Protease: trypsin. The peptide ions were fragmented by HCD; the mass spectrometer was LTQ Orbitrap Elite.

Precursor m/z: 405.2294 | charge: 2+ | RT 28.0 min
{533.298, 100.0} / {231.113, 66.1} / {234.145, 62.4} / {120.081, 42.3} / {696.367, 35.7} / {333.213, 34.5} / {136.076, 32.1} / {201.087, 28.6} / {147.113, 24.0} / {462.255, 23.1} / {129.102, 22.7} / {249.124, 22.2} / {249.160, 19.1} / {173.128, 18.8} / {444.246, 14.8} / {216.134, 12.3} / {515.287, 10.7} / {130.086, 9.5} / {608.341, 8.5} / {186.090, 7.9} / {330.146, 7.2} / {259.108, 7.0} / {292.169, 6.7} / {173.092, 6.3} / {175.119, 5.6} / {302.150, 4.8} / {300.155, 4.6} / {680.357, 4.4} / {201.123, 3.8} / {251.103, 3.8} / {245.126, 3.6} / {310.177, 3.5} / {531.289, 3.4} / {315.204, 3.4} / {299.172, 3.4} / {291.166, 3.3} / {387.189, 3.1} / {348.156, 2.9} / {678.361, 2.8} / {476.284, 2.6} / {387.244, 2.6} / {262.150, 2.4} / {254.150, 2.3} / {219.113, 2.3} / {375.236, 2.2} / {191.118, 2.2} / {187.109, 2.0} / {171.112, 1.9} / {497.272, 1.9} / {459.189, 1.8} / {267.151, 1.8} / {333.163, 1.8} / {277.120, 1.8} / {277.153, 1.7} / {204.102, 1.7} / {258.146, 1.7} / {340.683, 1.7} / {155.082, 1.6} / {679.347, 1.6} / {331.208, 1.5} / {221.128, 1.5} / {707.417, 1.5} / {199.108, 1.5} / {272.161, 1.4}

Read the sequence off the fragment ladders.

The 2+ precursor ion, m/z 405.2294, has neutral mass 808.444 Da.

y ladder, read from the C-terminal end, beginning with water plus a proton (19.018):
y1 175.119: +156.101 = R
y2 262.150: +87.031 = S
y3 375.236: +113.086 = L/I
y4 476.284: +101.048 = T
y5 533.298: +57.014 = G
y6 696.367: +163.069 = Y
Final y -> MH+: 113.08 = L/I

Match: IYGTISR, calculated mass 808.444 Da. These steps cannot tell L from I.

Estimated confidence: confident, 99%
Assignments: 136.076 (imm Y), 175.119 (y1), 245.126 (y2-NH3), 249.160 (a2), 254.150 (GTI-H2O internal), 258.146 (y5-H2O^2), 262.150 (y2), 267.151 (y5^2), 272.161 (GTI internal), 277.153 (b2), 375.236 (y3), 476.284 (y4), 515.287 (y5-H2O), 533.298 (y5), 678.361 (y6-H2O), 679.347 (y6-NH3), 696.367 (y6)